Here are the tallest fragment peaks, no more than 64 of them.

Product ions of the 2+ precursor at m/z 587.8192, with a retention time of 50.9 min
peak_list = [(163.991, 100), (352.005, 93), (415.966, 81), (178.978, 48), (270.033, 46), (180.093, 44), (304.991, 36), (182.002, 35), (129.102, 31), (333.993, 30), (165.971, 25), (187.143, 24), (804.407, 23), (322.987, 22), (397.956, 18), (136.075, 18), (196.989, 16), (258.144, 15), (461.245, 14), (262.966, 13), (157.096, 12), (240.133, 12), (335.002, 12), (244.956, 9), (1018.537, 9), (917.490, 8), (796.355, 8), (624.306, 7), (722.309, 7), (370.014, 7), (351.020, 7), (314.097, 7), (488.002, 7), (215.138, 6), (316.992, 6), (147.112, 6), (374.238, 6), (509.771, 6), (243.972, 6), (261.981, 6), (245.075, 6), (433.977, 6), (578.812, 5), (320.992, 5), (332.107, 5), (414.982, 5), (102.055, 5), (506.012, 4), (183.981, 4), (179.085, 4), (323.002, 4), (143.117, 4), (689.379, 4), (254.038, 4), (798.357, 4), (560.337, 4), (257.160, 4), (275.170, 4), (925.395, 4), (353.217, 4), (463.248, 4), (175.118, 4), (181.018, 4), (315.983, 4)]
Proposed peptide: GVTLDESVVQK
ID confidence: 0.99
Chemical formula: C50H87N13O19 | Calculated monoisotopic mass: 1173.6241 Da | Precursor error: -0.2 ppm | Bond coverage: 8 of 10 | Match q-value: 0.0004 | Protein: Pyruvate dehydrogenase E1 component subunit alpha (bma-pdha-1.2, A0A0I9N8T4) | Organism: Brugia malayi | Observed mass: 1173.624 Da | Order taken from the database: G1-V2, S7-V8
Explained peaks: y1 (147.112); y2 (275.170); y3 (374.238); y5 (560.337); y6 (689.379); y7 (804.407); y8 (917.490); y9 (1018.537); y9 2+ (509.771); b2 (157.096); b3 (258.144); y2-H2O (257.160); b3-H2O (240.133); b4-H2O (353.217); a2 (129.102); precursor-H2O 2+ (578.812); immonium E (102.055)

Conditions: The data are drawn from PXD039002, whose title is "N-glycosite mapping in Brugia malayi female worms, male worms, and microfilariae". Sample organism: Brugia malayi. Sample details: material: whole worms; time: adult female; treatment: PNGase F deglycosylation in 18O water; extract: total tryptic peptides (no enrichment). enzyme=trypsin. These are HCD spectra acquired on Q Exactive.